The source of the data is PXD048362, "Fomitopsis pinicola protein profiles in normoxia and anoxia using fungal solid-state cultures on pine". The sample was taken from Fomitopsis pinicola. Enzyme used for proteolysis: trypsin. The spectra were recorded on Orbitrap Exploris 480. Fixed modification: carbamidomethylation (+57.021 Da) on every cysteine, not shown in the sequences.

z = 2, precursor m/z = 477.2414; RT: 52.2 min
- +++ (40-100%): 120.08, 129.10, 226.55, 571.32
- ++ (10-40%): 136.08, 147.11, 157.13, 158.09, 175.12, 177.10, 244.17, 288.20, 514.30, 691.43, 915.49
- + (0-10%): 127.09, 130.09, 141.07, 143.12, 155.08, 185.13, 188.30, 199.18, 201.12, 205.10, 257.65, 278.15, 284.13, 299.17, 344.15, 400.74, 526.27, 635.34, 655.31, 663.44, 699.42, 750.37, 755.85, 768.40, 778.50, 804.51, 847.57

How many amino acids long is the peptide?
Its length is 8 residues.

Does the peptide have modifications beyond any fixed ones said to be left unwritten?
No.

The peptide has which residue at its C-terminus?
K, lysine.

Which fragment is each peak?
147.11 y1+ | 278.15 y2+ | 526.27 y4+ | 655.31 y5+ | 768.40 y6+ | 299.17 b3+ | 129.10 y1-H2O+ | 130.09 y1-NH3+ | 158.09 a2+ | 120.08 imm F

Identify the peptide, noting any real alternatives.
{"NALETFMK": "99%"}

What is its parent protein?
Inositol-3-phosphate synthase (FOMPIDRAFT_1022843, S8FW50, Fomitopsis schrenkii), residues 532 to 539.

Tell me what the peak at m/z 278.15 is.
The peak at m/z 278.15 is y2+: the last 2 residues (MK), charge 1+.

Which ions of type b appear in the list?
b3.

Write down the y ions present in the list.
y1, y2, y4, y5 and y6.